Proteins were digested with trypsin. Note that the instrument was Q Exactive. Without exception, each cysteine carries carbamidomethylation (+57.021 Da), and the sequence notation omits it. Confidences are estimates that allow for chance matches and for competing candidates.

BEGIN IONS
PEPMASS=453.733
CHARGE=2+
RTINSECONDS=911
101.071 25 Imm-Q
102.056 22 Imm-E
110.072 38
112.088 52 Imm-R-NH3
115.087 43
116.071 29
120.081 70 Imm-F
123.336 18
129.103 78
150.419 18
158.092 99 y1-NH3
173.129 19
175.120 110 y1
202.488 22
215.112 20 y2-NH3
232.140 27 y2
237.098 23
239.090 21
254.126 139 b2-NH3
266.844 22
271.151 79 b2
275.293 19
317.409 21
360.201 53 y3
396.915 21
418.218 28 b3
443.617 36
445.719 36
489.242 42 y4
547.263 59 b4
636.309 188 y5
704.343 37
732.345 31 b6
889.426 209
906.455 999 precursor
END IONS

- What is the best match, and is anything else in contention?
  1. NRFEQGR (near certain)